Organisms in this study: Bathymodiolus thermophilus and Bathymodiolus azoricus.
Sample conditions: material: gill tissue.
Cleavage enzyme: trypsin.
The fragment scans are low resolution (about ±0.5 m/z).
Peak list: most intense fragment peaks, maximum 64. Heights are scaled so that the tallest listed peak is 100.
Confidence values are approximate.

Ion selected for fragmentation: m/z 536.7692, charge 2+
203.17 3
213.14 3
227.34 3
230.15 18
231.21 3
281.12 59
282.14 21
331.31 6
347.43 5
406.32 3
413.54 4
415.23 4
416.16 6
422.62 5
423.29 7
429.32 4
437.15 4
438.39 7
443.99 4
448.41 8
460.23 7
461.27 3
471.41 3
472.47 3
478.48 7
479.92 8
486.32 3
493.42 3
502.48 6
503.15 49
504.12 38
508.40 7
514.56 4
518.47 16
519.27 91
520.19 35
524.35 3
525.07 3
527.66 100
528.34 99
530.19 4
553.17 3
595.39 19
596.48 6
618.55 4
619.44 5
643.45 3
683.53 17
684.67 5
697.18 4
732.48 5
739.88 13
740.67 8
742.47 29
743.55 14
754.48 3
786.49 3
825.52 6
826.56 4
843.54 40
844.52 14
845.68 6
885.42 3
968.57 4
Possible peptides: {"NDTFFTSIK": "99%"}
Chemical formula: C49H73N11O16; Error: +0.2 ppm; Share of listed intensity explained: 31%; Bonds covered: 5 of 8; Observed mass: 1071.524 Da; Residues whose order the peaks leave open: N1-D2, S7-K9
Ions assigned:
  213.14 b2-17
  230.15 b2
  331.31 b3
  347.43 y3
  448.41 y4
  460.23 b4-18
  527.66 parent-18^2
  595.39 y5
  596.48 y5 13C
  742.47 y6
  743.55 y6 13C
  825.52 y7-18
  843.54 y7
  844.52 y7 13C